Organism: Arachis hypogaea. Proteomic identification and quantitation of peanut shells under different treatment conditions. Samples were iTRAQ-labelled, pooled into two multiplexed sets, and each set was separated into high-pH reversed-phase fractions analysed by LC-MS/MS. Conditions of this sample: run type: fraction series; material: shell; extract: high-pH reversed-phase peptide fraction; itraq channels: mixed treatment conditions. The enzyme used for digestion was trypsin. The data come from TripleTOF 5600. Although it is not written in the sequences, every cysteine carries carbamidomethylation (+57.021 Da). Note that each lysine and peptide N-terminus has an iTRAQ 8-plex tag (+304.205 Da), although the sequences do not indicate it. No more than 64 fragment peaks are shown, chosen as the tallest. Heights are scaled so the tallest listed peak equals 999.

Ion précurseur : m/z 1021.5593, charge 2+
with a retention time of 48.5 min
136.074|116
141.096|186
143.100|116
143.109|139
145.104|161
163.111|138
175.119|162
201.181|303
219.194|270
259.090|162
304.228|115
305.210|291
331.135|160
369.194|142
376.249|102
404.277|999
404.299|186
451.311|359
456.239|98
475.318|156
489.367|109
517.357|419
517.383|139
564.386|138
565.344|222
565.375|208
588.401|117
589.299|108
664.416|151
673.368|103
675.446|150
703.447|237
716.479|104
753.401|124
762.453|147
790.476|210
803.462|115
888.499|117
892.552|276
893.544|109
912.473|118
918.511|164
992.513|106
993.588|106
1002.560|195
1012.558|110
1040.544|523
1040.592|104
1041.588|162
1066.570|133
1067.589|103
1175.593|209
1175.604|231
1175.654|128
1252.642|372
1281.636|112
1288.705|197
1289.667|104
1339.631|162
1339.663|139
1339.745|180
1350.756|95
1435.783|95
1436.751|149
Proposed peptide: VIWSPDGALFGVAYSR
Est. probability: 90%
Calculated monoisotopic mass: 2041.0940 Da
Share of listed intensity explained: 36%
Bond coverage: 6 of 15
Neutral mass: 2041.104 Da
Order taken from the database: P5-D6, G7-S15
What each peak is:
136.074: imm(Y)
175.119: y1
305.210: whole tag
404.277: b1
489.367: a2
517.357: b2
675.446: a3
703.447: b3
790.476: b4
1002.560: b6
1012.558: parent-H2O²⁺
1040.544: y10
1041.588: b7-H2O
1252.642: y12
1339.663: y13